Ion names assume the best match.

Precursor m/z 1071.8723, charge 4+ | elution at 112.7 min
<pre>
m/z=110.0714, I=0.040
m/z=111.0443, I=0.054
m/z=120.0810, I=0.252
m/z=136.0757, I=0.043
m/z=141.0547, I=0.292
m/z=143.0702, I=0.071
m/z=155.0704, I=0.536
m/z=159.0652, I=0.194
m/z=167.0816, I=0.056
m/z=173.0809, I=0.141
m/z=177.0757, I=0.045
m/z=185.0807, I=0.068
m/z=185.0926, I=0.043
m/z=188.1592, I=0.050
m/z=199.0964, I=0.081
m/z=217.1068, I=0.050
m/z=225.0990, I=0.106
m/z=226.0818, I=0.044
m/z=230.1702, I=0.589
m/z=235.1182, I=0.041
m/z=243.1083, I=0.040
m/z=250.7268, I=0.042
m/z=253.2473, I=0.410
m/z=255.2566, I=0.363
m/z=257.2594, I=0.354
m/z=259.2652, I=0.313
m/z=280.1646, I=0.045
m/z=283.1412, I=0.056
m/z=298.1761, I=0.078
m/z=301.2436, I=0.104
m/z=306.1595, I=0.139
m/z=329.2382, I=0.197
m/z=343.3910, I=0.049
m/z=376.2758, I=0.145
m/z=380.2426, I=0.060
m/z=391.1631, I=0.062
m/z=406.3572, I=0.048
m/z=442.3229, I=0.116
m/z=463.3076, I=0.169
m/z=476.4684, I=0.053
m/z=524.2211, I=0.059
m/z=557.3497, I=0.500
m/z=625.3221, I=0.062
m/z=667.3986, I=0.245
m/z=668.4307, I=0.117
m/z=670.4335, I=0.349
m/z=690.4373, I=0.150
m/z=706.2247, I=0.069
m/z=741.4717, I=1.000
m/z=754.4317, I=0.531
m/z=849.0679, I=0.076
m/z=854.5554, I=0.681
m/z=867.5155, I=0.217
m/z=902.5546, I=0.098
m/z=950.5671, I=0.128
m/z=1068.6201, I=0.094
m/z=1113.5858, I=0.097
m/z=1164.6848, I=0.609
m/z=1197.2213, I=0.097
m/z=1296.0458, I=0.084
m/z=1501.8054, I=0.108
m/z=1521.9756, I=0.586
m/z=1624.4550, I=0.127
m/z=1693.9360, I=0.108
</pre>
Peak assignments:
120.08: immonium F
167.08: PS-H2O internal
185.09: PS internal
230.17: cleaved tag
243.11: QN internal
280.16: PSL-H2O internal
283.14: PGQ internal
298.18: PSL internal
301.24: a(1)
329.24: b(1)
376.28: y(1)
442.32: b(2)
463.31: y(2)
557.35: b(3)
667.40: y(4)
668.43: PVNK[+229.1629] internal
670.43: b(4)
741.47: b(5)
754.43: y(5)
854.56: b(6)
867.52: y(6)
902.55: b(13)++
1164.68: y(9)
1521.98: b(10)
First choice: [+229.1629]-VLDLAIPVNK[+229.1629]PGQLQSFLLSGTQNQPSLLSGFSK[+229.1629]
Reliability: strong, 90%
Not ruled out: none close
Formula: C187[13C]12H326N45[15N]3O55; Share of listed intensity explained: 58%; Stretches of unproven order: P7-K10, P11-Q13, L14-Q25, P26-L28, G31-F32

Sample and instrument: The sample comes from Lathyrus oleraceus subsp. oleraceus. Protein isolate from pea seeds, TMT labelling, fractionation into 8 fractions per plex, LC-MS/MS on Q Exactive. The sample: material: seed protein isolate. enzyme=trypsin. Acquisition was done on Q Exactive.